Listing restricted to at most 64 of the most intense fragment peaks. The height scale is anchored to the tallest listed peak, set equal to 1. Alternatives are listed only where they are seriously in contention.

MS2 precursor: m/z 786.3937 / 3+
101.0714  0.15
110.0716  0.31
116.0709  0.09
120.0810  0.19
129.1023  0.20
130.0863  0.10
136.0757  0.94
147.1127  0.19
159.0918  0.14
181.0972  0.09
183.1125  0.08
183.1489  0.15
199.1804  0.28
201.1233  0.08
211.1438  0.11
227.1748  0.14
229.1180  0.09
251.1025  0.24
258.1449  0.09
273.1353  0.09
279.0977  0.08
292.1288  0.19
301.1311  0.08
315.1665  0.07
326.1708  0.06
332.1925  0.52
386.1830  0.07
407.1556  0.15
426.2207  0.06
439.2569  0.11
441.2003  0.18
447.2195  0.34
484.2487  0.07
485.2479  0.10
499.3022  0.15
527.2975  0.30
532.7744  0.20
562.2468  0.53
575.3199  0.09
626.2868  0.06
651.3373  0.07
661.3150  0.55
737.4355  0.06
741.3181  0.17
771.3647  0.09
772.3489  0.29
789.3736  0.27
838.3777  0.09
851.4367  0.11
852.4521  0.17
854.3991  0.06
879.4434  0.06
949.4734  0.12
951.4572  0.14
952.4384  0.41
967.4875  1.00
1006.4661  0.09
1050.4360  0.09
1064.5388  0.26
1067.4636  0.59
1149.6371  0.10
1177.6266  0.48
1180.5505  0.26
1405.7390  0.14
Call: LIYHPLDDPLLDYQVDDGQK (confidence 0.99)
Modified residues: none
Elemental formula: C107H161N25O35
Theoretical neutral mass: 2356.1587 Da
Precursor mass error: +0.2 ppm
Share of listed intensity explained: 86%
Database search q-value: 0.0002
Source protein: DNA topoisomerase 2 (Top2, P15348)
Residues: 796-815
Order not fixed by the main ion series: Y3-H4, P5-L6, G18-Q19
What each peak is:
b8: 967.4875
imm Y: 136.0757
y9: 1067.4636
y6: 661.3150
y5: 562.2468
y3: 332.1925
b10: 1177.6266
y8: 952.4384
y4: 447.2195
imm H: 110.0716
b4: 527.2975
y7-NH3: 772.3489
a2: 199.1804
y7: 789.3736
y10: 1180.5505
b9: 1064.5388
internal DY-CO: 251.1025
y1-H2O: 129.1023
b9++: 532.7744
internal YQ: 292.1288
y1: 147.1127
internal PLDD: 441.2003
imm Q: 101.0714
a4: 499.3022
internal PL-CO: 183.1489
internal DYQ: 407.1556
b12: 1405.7390
b2: 227.1748
b8-H2O: 949.4734
internal DPLL: 439.2569
internal PL: 211.1438
a10: 1149.6371
y1-NH3: 130.0863
y9-NH3: 1050.4360
y7-H2O: 771.3647
internal YH-CO: 273.1353
internal LD: 229.1180
y2-NH3: 258.1449
internal LD-CO: 201.1233
internal DY: 279.0977
internal YH: 301.1311
b8++: 484.2487
internal PLDDPL: 651.3373
y7-H2O++: 386.1830
y3-NH3: 315.1665
b6: 737.4355
internal PLD: 326.1708

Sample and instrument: Sample source (organism): Drosophila melanogaster. enzyme=trypsin. The mass spectrometer used was Q Exactive, with HCD as the fragmentation method.